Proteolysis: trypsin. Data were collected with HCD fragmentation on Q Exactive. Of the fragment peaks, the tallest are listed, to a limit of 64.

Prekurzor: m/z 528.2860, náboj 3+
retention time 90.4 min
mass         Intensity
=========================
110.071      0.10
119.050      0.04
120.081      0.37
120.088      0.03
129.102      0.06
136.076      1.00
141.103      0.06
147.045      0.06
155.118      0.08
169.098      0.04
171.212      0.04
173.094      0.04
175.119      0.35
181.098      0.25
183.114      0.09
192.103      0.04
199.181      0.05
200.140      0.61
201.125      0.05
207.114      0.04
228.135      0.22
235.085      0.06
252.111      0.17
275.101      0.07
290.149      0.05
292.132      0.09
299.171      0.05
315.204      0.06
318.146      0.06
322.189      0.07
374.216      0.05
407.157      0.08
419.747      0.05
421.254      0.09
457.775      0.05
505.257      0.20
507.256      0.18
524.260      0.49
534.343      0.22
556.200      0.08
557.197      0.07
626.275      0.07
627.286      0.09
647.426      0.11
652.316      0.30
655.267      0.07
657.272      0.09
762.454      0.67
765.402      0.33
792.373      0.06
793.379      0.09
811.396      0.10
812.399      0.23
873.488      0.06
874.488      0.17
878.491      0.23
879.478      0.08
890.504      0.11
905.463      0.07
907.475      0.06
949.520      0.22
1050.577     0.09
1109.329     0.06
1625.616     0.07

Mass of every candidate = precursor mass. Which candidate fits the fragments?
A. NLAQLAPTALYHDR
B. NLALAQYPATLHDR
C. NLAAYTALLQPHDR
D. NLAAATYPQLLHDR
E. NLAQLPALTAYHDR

It is C, NLAAYTALLQPHDR.

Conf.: very strong, 99%
Identified fragments:
175.12 y(1)
290.15 y(2)
524.26 y(4)
652.32 y(5)
765.40 y(6)
878.49 y(7)
949.52 y(8)
1050.58 y(9)
228.14 b(2)
299.17 b(3)
318.15 y(5)-NH3++
200.14 a(2)
173.09 int(TA)
110.07 imm. H
136.08 imm. Y